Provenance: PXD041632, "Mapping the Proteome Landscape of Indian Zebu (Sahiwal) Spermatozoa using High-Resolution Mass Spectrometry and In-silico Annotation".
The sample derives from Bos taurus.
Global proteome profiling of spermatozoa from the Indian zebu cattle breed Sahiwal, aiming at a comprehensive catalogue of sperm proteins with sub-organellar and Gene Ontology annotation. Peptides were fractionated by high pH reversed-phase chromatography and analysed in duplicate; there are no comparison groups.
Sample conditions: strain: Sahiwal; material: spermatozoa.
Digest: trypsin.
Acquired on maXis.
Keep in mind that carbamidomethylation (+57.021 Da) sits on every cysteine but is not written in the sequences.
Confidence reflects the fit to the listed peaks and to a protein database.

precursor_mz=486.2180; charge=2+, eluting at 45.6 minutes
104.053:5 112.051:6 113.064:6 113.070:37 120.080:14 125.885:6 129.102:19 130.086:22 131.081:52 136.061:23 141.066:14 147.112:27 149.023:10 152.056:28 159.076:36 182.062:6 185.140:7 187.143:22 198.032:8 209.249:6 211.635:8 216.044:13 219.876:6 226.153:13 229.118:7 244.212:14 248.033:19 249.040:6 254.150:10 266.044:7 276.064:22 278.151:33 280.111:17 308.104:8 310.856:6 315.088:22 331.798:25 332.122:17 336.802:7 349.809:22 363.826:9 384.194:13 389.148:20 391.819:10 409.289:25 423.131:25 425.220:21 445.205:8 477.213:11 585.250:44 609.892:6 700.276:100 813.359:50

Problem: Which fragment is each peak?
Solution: [(147.112, "y1"), (278.151, "y2"), (425.220, "y3"), (585.250, "y4"), (700.276, "y5"), (813.359, "y6"), (159.076, "b2"), (129.102, "y1-H2O"), (130.086, "y1-NH3"), (141.066, "b2-H2O"), (254.150, "b3-H2O"), (131.081, "a2"), (477.213, "precursor-H2O++"), (229.118, "int(LD)"), (276.064, "int(DC)"), (280.111, "int(CF-CO)"), (308.104, "int(CF)"), (389.148, "int(LDC)"), (423.131, "int(DCF)"), (104.053, "M immonium"), (120.080, "F immonium")]

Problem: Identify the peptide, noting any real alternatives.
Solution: GTLDCFMK
How sure: 0.99

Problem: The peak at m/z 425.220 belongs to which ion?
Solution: Ion y3 is the peak at m/z 425.220: the last 3 residues (FMK), charge 1+.